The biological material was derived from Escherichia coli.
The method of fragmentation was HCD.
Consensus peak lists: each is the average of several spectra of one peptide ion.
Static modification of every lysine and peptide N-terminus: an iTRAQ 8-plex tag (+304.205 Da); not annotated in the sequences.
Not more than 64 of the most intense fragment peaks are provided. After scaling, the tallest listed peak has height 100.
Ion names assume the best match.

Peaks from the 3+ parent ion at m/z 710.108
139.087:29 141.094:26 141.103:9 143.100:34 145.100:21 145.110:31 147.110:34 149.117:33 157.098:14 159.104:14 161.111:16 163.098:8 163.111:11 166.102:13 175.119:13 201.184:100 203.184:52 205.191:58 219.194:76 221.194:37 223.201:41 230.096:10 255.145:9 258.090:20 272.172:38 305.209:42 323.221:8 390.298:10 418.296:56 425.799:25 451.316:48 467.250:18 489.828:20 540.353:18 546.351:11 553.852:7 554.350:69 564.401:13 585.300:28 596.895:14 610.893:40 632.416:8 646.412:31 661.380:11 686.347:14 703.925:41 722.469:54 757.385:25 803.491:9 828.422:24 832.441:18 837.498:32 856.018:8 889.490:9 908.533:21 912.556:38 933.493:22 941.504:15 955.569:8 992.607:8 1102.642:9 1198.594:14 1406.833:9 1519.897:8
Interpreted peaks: 451.316 y1; 564.401 y2; 722.469 y4; 837.498 y5; 908.533 y6; 856.018 y10 2+; 418.296 b1; 425.799 b2 2+; 489.828 b3 2+; 554.350 b4 2+; 610.893 b5 2+; 646.412 b6 2+; 1406.833 b7; 703.925 b7 2+; 390.298 a1; 803.491 KQEL internal; 305.209 intact tag
Leading candidate: LKQELAN(+0.98)GTLK (confidence 99%)
Mods: deamidation on N7 | Theoretical neutral mass: 2127.3031 Da | Matched intensity: 33% | Cleavages seen: 9 of 10